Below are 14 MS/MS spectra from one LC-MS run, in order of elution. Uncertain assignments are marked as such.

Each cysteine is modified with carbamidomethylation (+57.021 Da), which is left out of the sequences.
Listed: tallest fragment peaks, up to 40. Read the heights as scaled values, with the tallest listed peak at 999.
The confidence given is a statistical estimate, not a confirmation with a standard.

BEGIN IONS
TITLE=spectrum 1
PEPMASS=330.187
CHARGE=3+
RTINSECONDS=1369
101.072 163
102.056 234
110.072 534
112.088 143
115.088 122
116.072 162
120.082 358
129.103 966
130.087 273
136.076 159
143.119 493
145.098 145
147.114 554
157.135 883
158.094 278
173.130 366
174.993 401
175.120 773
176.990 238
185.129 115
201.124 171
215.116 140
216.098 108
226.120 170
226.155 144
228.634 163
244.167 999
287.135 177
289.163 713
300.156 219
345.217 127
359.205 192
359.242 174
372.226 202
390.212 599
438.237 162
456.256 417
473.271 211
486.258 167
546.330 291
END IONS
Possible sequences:
1. KVEEITGGR (high)
Calculated monoisotopic mass: 987.5349 Da
Backbone bonds with an ion: 4 of 8
Precursor neutral mass: 987.539 Da
Residues the ladder does not order: K1-E4
Annotated peaks: y1 = 175.120; y3 = 289.163; y4 = 390.212; b4 = 486.258; y1-NH3 = 158.094; y2-NH3 = 215.116; internal TGG = 216.098; imm. E = 102.056; imm. R-NH3 = 112.088

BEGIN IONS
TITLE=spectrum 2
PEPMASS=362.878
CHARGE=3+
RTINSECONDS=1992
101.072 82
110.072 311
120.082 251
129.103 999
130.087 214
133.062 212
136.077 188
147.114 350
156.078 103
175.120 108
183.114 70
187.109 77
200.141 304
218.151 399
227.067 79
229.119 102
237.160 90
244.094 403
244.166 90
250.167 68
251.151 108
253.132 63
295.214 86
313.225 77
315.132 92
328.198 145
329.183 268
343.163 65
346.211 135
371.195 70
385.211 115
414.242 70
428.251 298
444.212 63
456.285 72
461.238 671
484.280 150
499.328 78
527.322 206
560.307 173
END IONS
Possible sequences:
1. AKIDVVDQAK (high)
Calculated monoisotopic mass: 1085.6081 Da
Backbone bonds with an ion: 8 of 9
Precursor neutral mass: 1085.612 Da
Residues the ladder does not order: A1-K2
Annotated peaks: y1 = 147.114; y2 = 218.151; y3 = 346.211; y4 = 461.238; y5 = 560.307; b2 = 200.141; b3 = 313.225; b4 = 428.251; b5 = 527.322; y1-H2O = 129.103; y1-NH3 = 130.087; y3-H2O = 328.198; y3-NH3 = 329.183; y4-NH3 = 444.212; b2-NH3 = 183.114; b3-H2O = 295.214; a5 = 499.328; internal ID = 229.119; internal DQ = 244.094; internal DQA = 315.132; internal VDQ = 343.163; internal KIDV = 456.285; imm. Q = 101.072

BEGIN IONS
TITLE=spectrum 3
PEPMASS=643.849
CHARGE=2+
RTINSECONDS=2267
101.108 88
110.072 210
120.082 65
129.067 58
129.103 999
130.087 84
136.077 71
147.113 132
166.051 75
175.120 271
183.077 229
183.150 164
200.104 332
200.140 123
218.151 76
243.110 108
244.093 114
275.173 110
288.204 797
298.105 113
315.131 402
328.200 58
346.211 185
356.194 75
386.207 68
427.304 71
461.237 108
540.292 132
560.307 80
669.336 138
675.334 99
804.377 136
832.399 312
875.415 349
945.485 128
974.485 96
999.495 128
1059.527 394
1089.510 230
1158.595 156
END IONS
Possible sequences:
1. KVNLYEHDLR (high)
Calculated monoisotopic mass: 1285.6779 Da
Backbone bonds with an ion: 8 of 9
Precursor neutral mass: 1285.683 Da
Residues the ladder does not order: H7-D8
Annotated peaks: y1 = 175.120; y2 = 288.204; y4 = 540.292; y5 = 669.336; y6 = 832.399; y7 = 945.485; y8 = 1059.527; y9 = 1158.595; b8 = 999.495; y3-NH3 = 386.207; a1 = 101.108; imm. H = 110.072; imm. Y = 136.077

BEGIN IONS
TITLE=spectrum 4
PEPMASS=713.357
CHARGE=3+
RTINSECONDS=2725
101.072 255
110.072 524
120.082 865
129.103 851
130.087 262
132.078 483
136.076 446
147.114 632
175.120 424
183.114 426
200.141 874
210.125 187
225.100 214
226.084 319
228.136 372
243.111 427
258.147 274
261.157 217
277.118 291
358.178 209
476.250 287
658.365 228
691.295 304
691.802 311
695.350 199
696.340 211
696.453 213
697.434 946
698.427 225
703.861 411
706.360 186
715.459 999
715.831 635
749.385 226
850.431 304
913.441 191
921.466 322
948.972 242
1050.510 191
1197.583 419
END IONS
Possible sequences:
1. NQAYEEEKLHHTPWVEK (low)
Precursor neutral mass: 2137.049 Da
Annotated peaks: y1 = 147.114; y5 = 658.365; b2 = 243.111; y1-H2O = 129.103; y1-NH3 = 130.087; y2-H2O = 258.147; b2-H2O = 225.100; b2-NH3 = 226.084; imm. Q = 101.072; imm. H = 110.072; imm. Y = 136.076

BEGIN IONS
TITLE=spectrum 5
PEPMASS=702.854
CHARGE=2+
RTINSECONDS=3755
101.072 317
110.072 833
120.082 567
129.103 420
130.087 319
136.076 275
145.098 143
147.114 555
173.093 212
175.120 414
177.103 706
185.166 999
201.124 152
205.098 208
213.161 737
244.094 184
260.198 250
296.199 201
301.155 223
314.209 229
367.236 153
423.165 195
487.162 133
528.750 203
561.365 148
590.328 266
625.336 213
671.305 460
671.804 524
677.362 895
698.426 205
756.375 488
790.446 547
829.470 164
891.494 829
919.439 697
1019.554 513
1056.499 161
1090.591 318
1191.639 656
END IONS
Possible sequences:
1. GFNEQMHSTLLK (high)
Calculated monoisotopic mass: 1403.6867 Da
Backbone bonds with an ion: 6 of 11
Precursor neutral mass: 1403.693 Da
Residues the ladder does not order: G1-F2, N3-Q5, S8-L10
Annotated peaks: y1 = 147.114; y2 = 260.198; y5 = 561.365; y6 = 698.426; y7 = 829.470; b2 = 205.098; y1-H2O = 129.103; y1-NH3 = 130.087; a2 = 177.103; imm. Q = 101.072; imm. H = 110.072; imm. F = 120.082
Apparently also in the isolation window: IVTAQTISGTGSLR, 2+, precursor 702.40. Ions: y1 = 175.120; b2 = 213.161; b3 = 314.209; y6 = 590.328; y7 = 677.362; y8 = 790.446; y9 = 891.494; y10 = 1019.554; y11 = 1090.591; y12 = 1191.639

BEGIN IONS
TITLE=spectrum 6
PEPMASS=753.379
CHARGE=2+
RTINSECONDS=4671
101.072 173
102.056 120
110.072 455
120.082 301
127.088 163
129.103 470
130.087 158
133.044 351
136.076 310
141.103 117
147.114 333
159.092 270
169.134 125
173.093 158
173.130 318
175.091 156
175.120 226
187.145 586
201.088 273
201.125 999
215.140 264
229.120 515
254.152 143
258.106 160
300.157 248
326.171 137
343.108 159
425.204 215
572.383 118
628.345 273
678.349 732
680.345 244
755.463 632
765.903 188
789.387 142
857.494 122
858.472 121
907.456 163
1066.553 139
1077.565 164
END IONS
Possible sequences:
1. DIAEGLTQPGVYDK (high)
Calculated monoisotopic mass: 1504.7409 Da
Backbone bonds with an ion: 7 of 13
Precursor neutral mass: 1504.743 Da
Residues the ladder does not order: D1-I2, G5-L6, T7-Q8, P9-V11, Y12-D13
Annotated peaks: y1 = 147.114; y3 = 425.204; y6 = 678.349; y8 = 907.456; y10 = 1077.565; b2 = 229.120; b3 = 300.157; y1-H2O = 129.103; y1-NH3 = 130.087; y7-NH3 = 789.387; a2 = 201.125; internal PGV = 254.152; imm. Q = 101.072; imm. E = 102.056; imm. Y = 136.076

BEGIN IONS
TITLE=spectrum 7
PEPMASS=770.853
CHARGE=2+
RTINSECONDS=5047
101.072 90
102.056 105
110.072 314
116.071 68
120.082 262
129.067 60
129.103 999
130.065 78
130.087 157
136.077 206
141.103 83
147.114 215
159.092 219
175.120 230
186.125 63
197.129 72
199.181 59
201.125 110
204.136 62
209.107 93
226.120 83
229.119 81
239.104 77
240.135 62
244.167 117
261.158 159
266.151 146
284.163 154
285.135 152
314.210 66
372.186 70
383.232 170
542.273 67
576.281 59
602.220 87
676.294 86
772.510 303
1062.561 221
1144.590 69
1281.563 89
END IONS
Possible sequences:
1. KMWNEFEWENK (fairly high)
Calculated monoisotopic mass: 1539.6816 Da
Backbone bonds with an ion: 4 of 10
Precursor neutral mass: 1539.691 Da
Residues the ladder does not order: K1-M2, W3-E7, W8-E9
Annotated peaks: y1 = 147.114; y2 = 261.158; y4 = 576.281; y9 = 1281.563; y1-H2O = 129.103; y1-NH3 = 130.087; y3-H2O = 372.186; imm. E = 102.056; imm. F = 120.082; imm. W = 159.092

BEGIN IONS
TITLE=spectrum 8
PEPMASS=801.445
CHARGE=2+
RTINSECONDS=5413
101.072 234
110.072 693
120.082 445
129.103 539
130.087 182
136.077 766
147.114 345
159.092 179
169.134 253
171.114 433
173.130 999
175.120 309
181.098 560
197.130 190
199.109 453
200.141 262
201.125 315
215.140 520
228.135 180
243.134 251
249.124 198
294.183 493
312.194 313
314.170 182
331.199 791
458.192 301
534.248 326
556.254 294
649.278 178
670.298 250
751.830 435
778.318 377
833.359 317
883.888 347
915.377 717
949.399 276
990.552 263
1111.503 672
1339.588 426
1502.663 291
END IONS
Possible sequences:
1. ELAANLTSATLSVPSK (fairly high)
Calculated monoisotopic mass: 1600.8672 Da
Backbone bonds with an ion: 5 of 15
Precursor neutral mass: 1600.875 Da
Residues the ladder does not order: E1-L2, A4-L6, T7-V13, P14-S15
Annotated peaks: y1 = 147.114; y3 = 331.199; y10 = 990.552; b2 = 243.134; b3 = 314.170; y1-H2O = 129.103; y1-NH3 = 130.087; a2 = 215.140

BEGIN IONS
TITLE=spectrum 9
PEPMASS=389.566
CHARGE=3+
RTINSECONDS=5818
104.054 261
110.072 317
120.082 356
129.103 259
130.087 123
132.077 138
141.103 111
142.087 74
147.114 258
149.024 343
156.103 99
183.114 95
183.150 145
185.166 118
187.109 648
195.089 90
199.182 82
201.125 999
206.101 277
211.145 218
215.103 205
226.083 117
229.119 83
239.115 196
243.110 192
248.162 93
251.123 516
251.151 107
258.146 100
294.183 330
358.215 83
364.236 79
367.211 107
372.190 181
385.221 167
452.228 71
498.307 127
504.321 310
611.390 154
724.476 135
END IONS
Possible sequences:
1. DLDVLLLHTK (high)
Calculated monoisotopic mass: 1165.6707 Da
Backbone bonds with an ion: 7 of 9
Precursor neutral mass: 1165.676 Da
Residues the ladder does not order: D1-L2, D3-V4
Annotated peaks: y1 = 147.114; y2 = 248.162; y3 = 385.221; y4 = 498.307; y5 = 611.390; y6 = 724.476; b2 = 229.119; y1-H2O = 129.103; y1-NH3 = 130.087; y3-H2O = 367.211; a2 = 201.125; internal LLH = 364.236; imm. H = 110.072

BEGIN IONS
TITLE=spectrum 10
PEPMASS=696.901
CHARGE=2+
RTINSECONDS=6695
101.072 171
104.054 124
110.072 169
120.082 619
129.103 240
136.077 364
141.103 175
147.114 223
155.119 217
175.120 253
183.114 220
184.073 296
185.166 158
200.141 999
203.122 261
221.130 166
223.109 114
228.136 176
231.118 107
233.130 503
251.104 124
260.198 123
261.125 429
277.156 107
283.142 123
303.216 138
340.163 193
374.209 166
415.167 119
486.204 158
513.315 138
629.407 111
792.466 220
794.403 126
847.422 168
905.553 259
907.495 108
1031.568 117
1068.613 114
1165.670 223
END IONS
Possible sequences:
1. NIPYLYLQQIK (high)
Calculated monoisotopic mass: 1391.7813 Da
Backbone bonds with an ion: 7 of 10
Precursor neutral mass: 1391.787 Da
Residues the ladder does not order: N1-I2, L7-Q9
Annotated peaks: y1 = 147.114; y2 = 260.198; y5 = 629.407; y6 = 792.466; y7 = 905.553; y8 = 1068.613; y9 = 1165.670; b2 = 228.136; y1-H2O = 129.103; a2 = 200.141; internal IPY = 374.209; imm. Q = 101.072; imm. Y = 136.077

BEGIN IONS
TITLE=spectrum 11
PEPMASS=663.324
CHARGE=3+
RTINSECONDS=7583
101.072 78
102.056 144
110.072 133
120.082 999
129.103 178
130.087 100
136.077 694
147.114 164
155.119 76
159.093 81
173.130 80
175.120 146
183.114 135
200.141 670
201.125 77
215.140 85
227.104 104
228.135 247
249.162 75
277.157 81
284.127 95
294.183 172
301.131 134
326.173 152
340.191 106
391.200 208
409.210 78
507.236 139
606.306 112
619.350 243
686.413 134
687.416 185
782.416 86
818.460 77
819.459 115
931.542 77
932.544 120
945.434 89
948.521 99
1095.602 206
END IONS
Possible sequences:
1. YHSLSLDEFNYPLDFK (fairly high)
Calculated monoisotopic mass: 1986.9363 Da
Backbone bonds with an ion: 7 of 15
Precursor neutral mass: 1986.950 Da
Residues the ladder does not order: Y1-H2, S3-E8, F9-N10, P12-L13
Annotated peaks: y1 = 147.114; y2 = 294.183; y3 = 409.210; y5 = 619.350; y6 = 782.416; b2 = 301.131; b8 = 945.434; y1-H2O = 129.103; y1-NH3 = 130.087; y2-NH3 = 277.157; y3-H2O = 391.200; internal SL-CO = 173.130; internal SL-H2O = 183.114; internal SL = 201.125; internal PLD = 326.173; imm. E = 102.056; imm. H = 110.072; imm. F = 120.082; imm. Y = 136.077

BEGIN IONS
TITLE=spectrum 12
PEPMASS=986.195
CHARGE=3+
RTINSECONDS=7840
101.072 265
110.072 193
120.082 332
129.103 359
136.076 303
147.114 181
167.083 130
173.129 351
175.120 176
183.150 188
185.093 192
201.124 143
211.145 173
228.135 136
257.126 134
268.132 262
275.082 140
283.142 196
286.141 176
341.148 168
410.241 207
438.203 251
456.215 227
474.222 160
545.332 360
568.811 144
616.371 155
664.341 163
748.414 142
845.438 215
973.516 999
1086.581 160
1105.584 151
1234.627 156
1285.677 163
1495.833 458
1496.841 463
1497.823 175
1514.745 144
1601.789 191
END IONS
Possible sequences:
1. TVQQVLNGKPLQDSTLEFLNDAPTLSK (fairly high)
Calculated monoisotopic mass: 2955.5553 Da
Backbone bonds with an ion: 7 of 26
Precursor neutral mass: 2955.563 Da
Residues the ladder does not order: T1-V2, Q3-L16, F18-L19, N20-D21, P23-S26
Annotated peaks: y1 = 147.114; y5 = 545.332; y6 = 616.371; y8 = 845.438; y10 = 1105.584; y11 = 1234.627; b2 = 201.124; y1-H2O = 129.103; a2 = 173.129; imm. Q = 101.072; imm. F = 120.082

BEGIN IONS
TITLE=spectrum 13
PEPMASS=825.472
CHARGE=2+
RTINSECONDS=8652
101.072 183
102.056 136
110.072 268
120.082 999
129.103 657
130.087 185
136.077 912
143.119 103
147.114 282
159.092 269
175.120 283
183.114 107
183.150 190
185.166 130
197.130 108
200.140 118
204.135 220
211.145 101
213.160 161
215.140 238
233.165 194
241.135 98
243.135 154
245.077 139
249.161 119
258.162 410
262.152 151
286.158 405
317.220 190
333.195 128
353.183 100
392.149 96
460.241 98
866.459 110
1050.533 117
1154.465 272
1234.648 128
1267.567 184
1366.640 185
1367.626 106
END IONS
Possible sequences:
1. KVGLDDFQFLAVLGK (fairly high)
Calculated monoisotopic mass: 1648.9188 Da
Backbone bonds with an ion: 5 of 14
Precursor neutral mass: 1648.929 Da
Residues the ladder does not order: K1-F9, L10-A11
Annotated peaks: y1 = 147.114; y2 = 204.135; y3 = 317.220; b9 = 1050.533; b11 = 1234.648; y1-H2O = 129.103; y1-NH3 = 130.087; b2-NH3 = 211.145; imm. Q = 101.072; imm. F = 120.082

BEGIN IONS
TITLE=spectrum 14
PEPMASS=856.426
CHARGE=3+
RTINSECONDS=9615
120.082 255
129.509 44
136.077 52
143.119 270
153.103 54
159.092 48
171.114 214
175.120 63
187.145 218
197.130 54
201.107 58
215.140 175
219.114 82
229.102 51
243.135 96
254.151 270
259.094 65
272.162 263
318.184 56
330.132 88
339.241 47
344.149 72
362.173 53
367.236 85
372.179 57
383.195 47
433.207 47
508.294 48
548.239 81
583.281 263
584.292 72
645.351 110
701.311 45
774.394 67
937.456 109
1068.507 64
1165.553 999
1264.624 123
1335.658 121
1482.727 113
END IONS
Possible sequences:
1. GLTLEELDDVFAVPMYEHAVYR (high)
Calculated monoisotopic mass: 2566.2414 Da
Backbone bonds with an ion: 12 of 21
Precursor neutral mass: 2566.256 Da
Residues the ladder does not order: G1-L2, L4-V10, A19-Y21
Annotated peaks: y1 = 175.120; y4 = 508.294; y5 = 645.351; y6 = 774.394; y7 = 937.456; y8 = 1068.507; y9 = 1165.553; y9^2 = 583.281; y10 = 1264.624; y11 = 1335.658; y12 = 1482.727; b2 = 171.114; b3 = 272.162; b2-H2O = 153.103; b3-H2O = 254.151; b4-H2O = 367.236; a2 = 143.119; internal LT-CO = 187.145; internal VP = 197.130; internal PM-CO = 201.107; internal LT = 215.140; internal FA = 219.114; internal PM = 229.102; internal LE = 243.135; internal EE = 259.094; internal VFA = 318.184; internal DDV = 330.132; internal LDD = 344.149; internal DVF = 362.173; internal LEE = 372.179; imm. F = 120.082; imm. Y = 136.077

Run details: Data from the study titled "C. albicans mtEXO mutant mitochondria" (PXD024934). Sample from Candida albicans. Enzymatic digestion was performed using trypsin. Peptides were fragmented with HCD and the spectra were recorded on LTQ Orbitrap Elite.